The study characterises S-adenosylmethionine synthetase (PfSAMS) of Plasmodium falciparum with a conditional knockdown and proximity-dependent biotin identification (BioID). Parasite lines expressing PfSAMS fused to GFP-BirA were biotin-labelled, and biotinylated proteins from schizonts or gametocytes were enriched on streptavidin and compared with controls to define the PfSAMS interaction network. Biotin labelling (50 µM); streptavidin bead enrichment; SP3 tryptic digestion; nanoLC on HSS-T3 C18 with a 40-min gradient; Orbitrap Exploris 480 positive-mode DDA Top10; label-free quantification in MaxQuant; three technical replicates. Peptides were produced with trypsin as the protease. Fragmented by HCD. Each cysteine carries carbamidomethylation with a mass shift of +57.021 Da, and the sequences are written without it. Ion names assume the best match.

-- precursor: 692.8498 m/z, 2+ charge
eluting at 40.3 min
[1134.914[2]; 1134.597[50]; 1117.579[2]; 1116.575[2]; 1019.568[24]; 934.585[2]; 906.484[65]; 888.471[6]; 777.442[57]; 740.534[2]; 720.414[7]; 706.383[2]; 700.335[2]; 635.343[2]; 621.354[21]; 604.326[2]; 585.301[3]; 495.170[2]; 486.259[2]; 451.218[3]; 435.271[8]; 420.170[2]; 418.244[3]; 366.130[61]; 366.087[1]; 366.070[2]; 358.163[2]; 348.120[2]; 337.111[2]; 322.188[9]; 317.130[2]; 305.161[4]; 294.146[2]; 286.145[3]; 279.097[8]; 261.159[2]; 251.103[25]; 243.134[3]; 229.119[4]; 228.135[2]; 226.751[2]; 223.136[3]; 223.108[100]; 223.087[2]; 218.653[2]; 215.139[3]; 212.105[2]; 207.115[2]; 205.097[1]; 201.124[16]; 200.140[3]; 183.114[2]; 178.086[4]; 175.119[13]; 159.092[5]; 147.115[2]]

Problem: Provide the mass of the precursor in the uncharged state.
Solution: Mass (neutral) 1383.685 Da, computed as (m/z − 1.00728) × 2.

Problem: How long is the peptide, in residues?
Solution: The peptide is 11 residues long.

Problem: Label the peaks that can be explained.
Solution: 159.09 [imm. W], 175.12 [y1], 201.12 [int DI-CO], 215.14 [int IE-CO], 223.11 [a2], 229.12 [int DI], 243.13 [int IE], 251.10 [b2], 261.16 [int LF], 279.10 [int YD], 305.16 [y2-NH3], 322.19 [y2], 348.12 [b3-H2O], 358.16 [int DIE], 366.13 [b3], 418.24 [y3-NH3], 435.27 [y3], 604.33 [y4-NH3], 621.35 [y4], 720.41 [y5], 777.44 [y6], 888.47 [y7-H2O], 906.48 [y7], 1019.57 [y8], 1117.58 [y9-NH3], 1134.60 [y9]

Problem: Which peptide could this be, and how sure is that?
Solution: SYDIEGVWLFR [99%]

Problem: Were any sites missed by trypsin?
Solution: The peptide contains none.

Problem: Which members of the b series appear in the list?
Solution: b2 and b3.

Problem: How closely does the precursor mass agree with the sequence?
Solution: The expected m/z is 692.8484, making the error +2.0 ppm.

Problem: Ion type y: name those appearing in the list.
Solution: y1, y2, y3, y4, y5, y6, y7, y8 and y9.